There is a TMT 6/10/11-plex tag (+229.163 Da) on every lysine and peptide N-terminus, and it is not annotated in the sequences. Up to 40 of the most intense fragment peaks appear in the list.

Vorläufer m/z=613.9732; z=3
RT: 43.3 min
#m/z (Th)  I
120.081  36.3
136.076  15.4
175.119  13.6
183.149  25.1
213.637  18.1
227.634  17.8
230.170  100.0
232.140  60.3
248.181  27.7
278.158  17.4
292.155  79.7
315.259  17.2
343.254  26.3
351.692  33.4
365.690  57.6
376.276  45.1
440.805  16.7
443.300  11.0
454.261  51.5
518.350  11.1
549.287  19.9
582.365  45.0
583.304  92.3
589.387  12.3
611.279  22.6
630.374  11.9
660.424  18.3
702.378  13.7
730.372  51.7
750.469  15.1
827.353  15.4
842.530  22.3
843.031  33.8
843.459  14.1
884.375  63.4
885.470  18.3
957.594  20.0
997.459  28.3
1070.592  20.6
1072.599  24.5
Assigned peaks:
* 120.081 = Imm-F
* 136.076 = Imm-Y
* 175.119 = y1
* 227.634 = b2(2+)
* 230.170 = cleaved tag
* 232.140 = y2
* 292.155 = b3(2+)
* 365.690 = b4(2+)
* 454.261 = b2
* 583.304 = b3
* 611.279 = y5
* 702.378 = a4
* 730.372 = b4
* 827.353 = y7
* 843.459 = b5
* 884.375 = y8
* 997.459 = y9
Potential peptides:
1) SHEFIIGSEYTDGR, 99%
Mods: only the fixed ones | Theoretical neutral mass: 1838.9002 Da | Mass error: -1.3 ppm | Neutral mass: 1838.898 Da | Order not shown by the fragments: S1-H2, S8-E9, Y10-D12

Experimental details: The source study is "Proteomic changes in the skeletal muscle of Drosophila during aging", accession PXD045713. Derived from Drosophila melanogaster. Conditions of this sample: run type: fraction series; strain: w1118; material: thorax (skeletal muscle), male; mixed conditions: age 1 week and 8 weeks; fraction: 11. Proteins were digested with trypsin. Tandem mass spectra were obtained on Orbitrap Fusion by means of HCD fragmentation.